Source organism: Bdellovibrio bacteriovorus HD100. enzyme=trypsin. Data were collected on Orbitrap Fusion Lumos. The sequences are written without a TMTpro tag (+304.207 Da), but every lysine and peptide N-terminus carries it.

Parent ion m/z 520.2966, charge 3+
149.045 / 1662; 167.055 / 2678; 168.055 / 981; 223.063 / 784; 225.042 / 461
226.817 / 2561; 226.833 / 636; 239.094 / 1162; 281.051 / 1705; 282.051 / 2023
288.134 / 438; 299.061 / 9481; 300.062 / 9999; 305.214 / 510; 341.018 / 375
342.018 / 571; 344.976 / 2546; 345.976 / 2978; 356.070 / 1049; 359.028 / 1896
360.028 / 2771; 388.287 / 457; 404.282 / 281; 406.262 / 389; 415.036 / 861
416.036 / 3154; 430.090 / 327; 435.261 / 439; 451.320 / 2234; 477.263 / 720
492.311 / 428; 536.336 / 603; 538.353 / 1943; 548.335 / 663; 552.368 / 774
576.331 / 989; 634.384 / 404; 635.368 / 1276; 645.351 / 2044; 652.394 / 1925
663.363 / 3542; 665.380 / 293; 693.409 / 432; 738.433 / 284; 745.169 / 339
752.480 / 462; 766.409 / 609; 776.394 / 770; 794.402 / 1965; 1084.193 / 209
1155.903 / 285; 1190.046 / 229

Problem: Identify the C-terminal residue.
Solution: Lysine (K)

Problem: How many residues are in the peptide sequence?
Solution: Peptide length = 9 residues.

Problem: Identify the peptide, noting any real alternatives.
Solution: DGVSMLNSK (prob. 0.99)

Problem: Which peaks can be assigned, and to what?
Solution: [(451.320, "y1"), (538.353, "y2"), (652.394, "y3"), (477.263, "b2"), (576.331, "b3"), (663.363, "b4"), (794.402, "b5"), (634.384, "y3-H2O"), (635.368, "y3-NH3"), (645.351, "b4-H2O"), (776.394, "b5-H2O"), (548.335, "a3"), (766.409, "a5"), (305.214, "cleaved tag")]

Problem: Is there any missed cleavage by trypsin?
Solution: Missed sites: 0.